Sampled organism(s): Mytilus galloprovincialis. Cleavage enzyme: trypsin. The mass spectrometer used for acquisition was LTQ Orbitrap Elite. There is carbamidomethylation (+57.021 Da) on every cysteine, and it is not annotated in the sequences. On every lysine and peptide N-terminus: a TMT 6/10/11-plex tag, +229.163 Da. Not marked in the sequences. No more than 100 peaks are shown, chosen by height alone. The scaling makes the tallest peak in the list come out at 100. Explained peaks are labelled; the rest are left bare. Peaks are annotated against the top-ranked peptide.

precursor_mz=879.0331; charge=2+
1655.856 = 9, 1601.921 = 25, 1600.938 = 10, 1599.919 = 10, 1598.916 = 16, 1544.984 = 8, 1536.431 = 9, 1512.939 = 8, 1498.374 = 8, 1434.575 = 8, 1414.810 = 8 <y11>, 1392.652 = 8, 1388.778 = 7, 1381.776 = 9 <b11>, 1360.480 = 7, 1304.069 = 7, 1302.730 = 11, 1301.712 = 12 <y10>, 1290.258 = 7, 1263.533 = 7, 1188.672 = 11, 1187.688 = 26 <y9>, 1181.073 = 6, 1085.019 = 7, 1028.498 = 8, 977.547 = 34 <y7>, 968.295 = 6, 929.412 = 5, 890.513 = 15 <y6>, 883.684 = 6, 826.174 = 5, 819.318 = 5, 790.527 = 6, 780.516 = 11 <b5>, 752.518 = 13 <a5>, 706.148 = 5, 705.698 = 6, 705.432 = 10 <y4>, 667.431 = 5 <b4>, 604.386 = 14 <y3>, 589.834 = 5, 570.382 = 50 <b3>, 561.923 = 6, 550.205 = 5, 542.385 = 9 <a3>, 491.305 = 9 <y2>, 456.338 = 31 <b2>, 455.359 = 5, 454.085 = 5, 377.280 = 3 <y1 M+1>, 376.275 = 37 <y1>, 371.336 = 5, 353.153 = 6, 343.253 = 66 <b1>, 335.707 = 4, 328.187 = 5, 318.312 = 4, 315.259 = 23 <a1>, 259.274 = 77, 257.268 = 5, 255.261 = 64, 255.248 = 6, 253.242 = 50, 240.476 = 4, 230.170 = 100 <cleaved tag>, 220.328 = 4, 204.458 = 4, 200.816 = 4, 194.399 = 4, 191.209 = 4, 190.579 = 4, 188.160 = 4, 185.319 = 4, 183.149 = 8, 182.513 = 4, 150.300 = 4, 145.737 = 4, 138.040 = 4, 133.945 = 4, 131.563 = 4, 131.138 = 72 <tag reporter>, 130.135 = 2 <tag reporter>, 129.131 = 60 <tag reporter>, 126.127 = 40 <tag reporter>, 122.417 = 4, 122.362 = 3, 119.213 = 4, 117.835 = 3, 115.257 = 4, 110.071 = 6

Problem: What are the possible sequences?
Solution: {"IINPISGQTLDK": "confident"}

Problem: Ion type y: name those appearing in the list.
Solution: y1, y2, y3, y4, y6, y7, y9, y10 and y11.